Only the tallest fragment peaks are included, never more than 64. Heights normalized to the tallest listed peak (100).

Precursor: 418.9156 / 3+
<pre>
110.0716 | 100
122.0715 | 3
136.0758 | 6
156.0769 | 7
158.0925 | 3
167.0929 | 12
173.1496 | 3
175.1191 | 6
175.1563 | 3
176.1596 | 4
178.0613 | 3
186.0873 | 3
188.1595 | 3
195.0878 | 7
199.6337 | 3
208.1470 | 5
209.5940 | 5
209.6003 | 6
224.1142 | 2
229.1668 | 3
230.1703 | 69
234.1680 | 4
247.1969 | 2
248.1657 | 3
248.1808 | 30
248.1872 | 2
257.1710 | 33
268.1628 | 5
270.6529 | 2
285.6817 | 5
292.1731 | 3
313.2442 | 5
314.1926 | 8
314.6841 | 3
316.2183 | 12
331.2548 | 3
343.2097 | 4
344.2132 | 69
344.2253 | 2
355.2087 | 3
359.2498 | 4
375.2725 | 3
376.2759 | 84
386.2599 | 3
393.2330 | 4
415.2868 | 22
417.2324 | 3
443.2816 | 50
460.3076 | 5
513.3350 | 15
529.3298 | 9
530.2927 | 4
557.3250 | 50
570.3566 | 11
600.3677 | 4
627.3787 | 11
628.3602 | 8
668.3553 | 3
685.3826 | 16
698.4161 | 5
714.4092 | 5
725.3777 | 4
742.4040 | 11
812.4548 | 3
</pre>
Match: [TMT6plex]-NVNAGGHK[TMT6plex], near certain, 99%
Mods: a TMT 6/10/11-plex tag on the N-terminus and a TMT 6/10/11-plex tag on K8
Formula: C48[13C]8H93N15[15N]2O15
Calculated mass: 1253.7246 Da
Mass error: +0.3 ppm
Intensity explained: 80%
Bond coverage: 7 of 7
Protein match: Non-selective voltage-gated ion channel VDAC1 (VDAC1, P21796)
Residues: 267-274
Organism: Homo sapiens
Measured neutral mass: 1253.725 Da
Annotation:
376.2759	y1+
513.3350	y2+
257.1710	y2++
570.3566	y3+
285.6817	y3++
627.3787	y4+
314.1926	y4++
698.4161	y5+
812.4548	y6+
344.2132	b1+
443.2816	b2+
557.3250	b3+
628.3602	b4+
685.3826	b5+
742.4040	b6+
359.2498	y1-NH3+
668.3553	b5-NH3+
725.3777	b6-NH3+
316.2183	a1+
415.2868	a2+
529.3298	a3+
600.3677	a4+
714.4092	a6+
158.0925	NA-CO internal
167.0929	GH-CO internal
186.0873	NA internal
195.0878	GH internal
110.0716	H immonium
230.1703	intact tag

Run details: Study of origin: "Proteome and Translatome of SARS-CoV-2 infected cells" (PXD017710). Sample organism: Homo sapiens. The sample: run type: fraction series; material: cells; fraction: 6. Protein cleavage by trypsin. Instrument: Q Exactive HF; fragmentation: HCD.